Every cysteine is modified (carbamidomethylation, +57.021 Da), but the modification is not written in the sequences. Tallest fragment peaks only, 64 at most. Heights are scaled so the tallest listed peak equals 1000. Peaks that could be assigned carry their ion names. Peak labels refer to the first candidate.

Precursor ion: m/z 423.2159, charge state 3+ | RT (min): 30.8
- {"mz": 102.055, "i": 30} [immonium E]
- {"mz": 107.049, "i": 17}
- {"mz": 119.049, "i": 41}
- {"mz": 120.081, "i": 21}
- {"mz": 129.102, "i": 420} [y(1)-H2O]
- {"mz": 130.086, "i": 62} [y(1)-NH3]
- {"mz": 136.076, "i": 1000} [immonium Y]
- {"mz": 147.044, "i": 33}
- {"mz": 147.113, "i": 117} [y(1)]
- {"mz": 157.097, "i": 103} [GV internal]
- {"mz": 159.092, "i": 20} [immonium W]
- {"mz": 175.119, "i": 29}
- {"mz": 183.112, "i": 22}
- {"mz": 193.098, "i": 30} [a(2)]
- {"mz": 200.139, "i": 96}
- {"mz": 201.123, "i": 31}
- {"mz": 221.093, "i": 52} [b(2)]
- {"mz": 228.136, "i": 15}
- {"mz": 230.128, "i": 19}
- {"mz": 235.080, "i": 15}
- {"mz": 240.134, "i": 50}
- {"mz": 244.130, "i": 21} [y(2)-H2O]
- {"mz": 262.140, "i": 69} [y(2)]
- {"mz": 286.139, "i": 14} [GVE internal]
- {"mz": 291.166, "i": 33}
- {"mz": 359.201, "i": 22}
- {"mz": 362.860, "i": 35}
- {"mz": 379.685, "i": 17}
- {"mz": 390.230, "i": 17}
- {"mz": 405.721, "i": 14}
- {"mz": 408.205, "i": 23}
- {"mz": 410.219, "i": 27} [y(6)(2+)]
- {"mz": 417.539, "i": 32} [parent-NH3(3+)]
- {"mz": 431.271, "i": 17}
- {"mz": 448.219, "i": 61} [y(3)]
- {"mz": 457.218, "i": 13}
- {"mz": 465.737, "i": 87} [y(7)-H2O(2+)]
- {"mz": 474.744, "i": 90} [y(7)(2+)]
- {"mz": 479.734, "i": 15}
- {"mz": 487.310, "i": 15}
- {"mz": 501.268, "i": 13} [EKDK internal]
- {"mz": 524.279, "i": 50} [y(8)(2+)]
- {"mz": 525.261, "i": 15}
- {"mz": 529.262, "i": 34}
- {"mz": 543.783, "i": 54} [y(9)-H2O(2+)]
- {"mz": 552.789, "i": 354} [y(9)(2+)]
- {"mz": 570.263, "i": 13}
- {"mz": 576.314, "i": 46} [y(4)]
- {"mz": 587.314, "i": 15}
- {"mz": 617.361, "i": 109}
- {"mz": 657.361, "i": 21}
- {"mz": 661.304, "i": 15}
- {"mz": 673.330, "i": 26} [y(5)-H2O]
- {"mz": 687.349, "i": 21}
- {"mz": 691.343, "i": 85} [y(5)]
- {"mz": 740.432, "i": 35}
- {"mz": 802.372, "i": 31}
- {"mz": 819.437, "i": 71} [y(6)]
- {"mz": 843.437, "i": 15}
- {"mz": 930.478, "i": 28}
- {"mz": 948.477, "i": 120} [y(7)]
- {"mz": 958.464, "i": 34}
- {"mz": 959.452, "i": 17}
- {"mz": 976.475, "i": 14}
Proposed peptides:
- YGVEKDKWDK	very high
Modifications: none
Backbone bonds with an ion: 9 of 9
Protein: Hematopoietic lineage cell-specific protein (HCLS1, P14317)
Protein positions: 161-170
Organism: Homo sapiens
Residues whose order the peaks leave open: none

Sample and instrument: This sample is of Homo sapiens origin. Proteins were proteolysed with trypsin. The experiment used HCD for fragmentation.